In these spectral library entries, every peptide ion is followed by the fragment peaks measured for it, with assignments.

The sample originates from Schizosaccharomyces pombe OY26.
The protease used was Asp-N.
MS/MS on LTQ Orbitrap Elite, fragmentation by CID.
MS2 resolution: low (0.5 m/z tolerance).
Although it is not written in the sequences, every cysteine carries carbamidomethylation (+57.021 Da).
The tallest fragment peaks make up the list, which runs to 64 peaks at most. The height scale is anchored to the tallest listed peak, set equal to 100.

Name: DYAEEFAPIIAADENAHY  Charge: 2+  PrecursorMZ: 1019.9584
319.38   3,
574.26   4,
608.19   7 "b5",
609.41   3,
640.30   2,
679.41   5,
748.29   11 "y6",
755.23   9 "b6",
756.35   4 "b6 isotope",
781.65   3,
798.34   2 "a7",
799.64   3,
808.23   8 "b7-H2O",
809.50   3,
819.37   16 "y7",
820.39   6 "y7 isotope",
822.28   3,
826.31   31 "b7",
827.31   11 "b7 isotope",
828.39   2,
850.36   5,
851.43   2,
873.35   2 "y8-NH3",
890.40   31 "y8",
891.30   12 "y8 isotope",
929.58   3,
947.60   3,
958.67   3,
969.21   4,
987.64   3,
1058.65   3,
1060.76   3,
1063.35   3,
1074.89   2,
1107.20   2,
1117.17   3,
1126.31   3,
1131.90   3,
1149.48   12 "b10",
1150.60   7 "b10 isotope",
1151.62   3,
1159.89   3,
1196.63   6 "y11-NH3",
1203.61   3,
1210.26   3,
1213.65   100 "y11",
1214.65   70 "y11 isotope",
1215.69   12,
1220.60   4 "b11",
1221.70   5,
1222.99   3,
1240.03   3,
1246.58   3,
1265.76   2,
1271.09   5,
1284.66   30 "y12",
1285.63   15 "y12 isotope",
1286.61   5,
1292.58   5,
1338.78   4,
1431.70   8 "y13",
1432.76   8 "y13 isotope",
1451.94   4,
1560.90   4
Probability: 0.99

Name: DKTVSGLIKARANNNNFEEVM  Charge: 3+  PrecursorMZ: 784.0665
609.79   3,
636.35   3,
647.25   4,
652.99   4,
658.77   6,
662.21   3,
684.40   4,
686.18   3,
690.06   7,
692.40   3,
696.05   21,
701.14   5,
701.75   41 "b19³⁺",
717.25   4,
719.39   7,
722.95   8,
725.34   8,
728.25   4,
729.16   11,
734.69   29 "b20³⁺ or b14²⁺",
746.13   4,
751.07   2,
752.24   3,
753.95   3,
755.04   3,
756.26   6,
814.41   3 "b8",
815.43   3,
818.39   2,
832.42   2,
836.72   3,
849.19   7,
856.93   2,
869.93   3,
876.62   3,
879.65   3,
882.80   3,
896.73   2,
897.92   4,
913.74   2,
922.02   3,
922.76   12 "b17²⁺",
923.84   3,
930.56   9,
943.14   2,
945.09   3,
954.48   7,
970.50   2,
978.05   3,
979.53   5,
980.53   3,
986.80   4,
987.50   19 "b18²⁺",
1003.50   3,
1004.67   3,
1036.74   3,
1042.77   7,
1043.90   10,
1045.40   5,
1052.00   100 "b19²⁺",
1054.32   19 "y19²⁺",
1087.36   3,
1092.54   4,
1101.54   31 "b20²⁺"
Probability: 0.99

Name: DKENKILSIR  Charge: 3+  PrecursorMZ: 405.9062
129.01   7,
175.07   3 "y1",
187.05   4,
196.11   13,
199.13   5,
209.10   6,
224.15   6,
226.07   12 "b2-H2O",
227.12   7,
244.35   6,
288.22   4 "y2",
289.58   3,
290.81   8,
292.27   4,
293.28   4,
298.50   6,
299.54   7,
301.30   6 "y5²⁺",
307.30   5,
328.62   7,
329.56   4,
333.27   6,
337.20   4,
338.39   10,
342.20   17,
347.28   13,
348.12   5,
350.95   29,
356.19   42,
361.30   4,
362.05   21,
364.91   29 "b6²⁺",
367.07   32,
367.80   64 "y9³⁺",
371.03   4,
373.18   6 "b3",
375.30   59 "y3",
376.31   20 "y3 isotope",
377.11   3,
412.88   3,
422.48   14 "y7²⁺",
449.64   3,
457.04   20,
467.28   5,
469.22   4 "b4-H2O",
470.17   6 "b4-NH3",
478.06   38 "y8-H2O²⁺",
485.26   5,
487.06   24 "y8²⁺",
488.35   100 "y4",
489.38   25 "y4 isotope",
490.69   5,
501.57   6,
507.27   3,
511.37   4,
555.99   3,
564.05   9,
597.43   3,
598.36   6,
601.45   15 "y5",
602.44   5 "y5 isotope",
615.36   20 "b5",
616.44   7 "b5 isotope",
728.47   3 "b6"
Probability: 0.99

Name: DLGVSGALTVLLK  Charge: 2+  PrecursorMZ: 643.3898
201.03   12 "a2",
229.01   10 "b2",
286.07   26 "b3",
357.12   13 "a4",
373.31   7 "y3",
385.16   21 "b4",
472.23   14 "b5 or y4",
473.49   7,
475.37   8,
483.09   6,
497.27   7,
498.98   6,
500.10   6,
500.98   10 "y10²⁺",
511.36   8 "b6-H2O",
512.53   10,
521.04   15,
529.07   14,
536.42   7,
537.58   7,
539.01   8,
545.03   8,
545.67   6,
553.02   14,
554.03   14,
555.02   9,
559.49   6,
563.14   10,
564.15   7,
568.12   44,
571.08   8,
573.24   12 "y5",
577.18   9,
582.25   7 "b7-H2O",
585.08   8,
586.32   11 "y12²⁺",
591.12   6,
592.21   6,
597.10   6,
598.32   15,
600.21   9 "b7",
601.53   15,
606.13   12,
607.17   29,
608.14   15,
609.05   6,
610.44   33,
613.42   10,
615.06   8,
616.12   32,
617.05   8,
681.08   6,
686.62   14,
699.20   7,
707.94   8,
757.42   6 "y7",
758.59   7,
813.92   6,
814.55   28 "y8",
815.50   15 "y8 isotope",
901.54   100 "y9",
902.54   41 "y9 isotope",
1057.67   22 "y11",
1058.83   9 "y11 isotope"
Probability: 0.99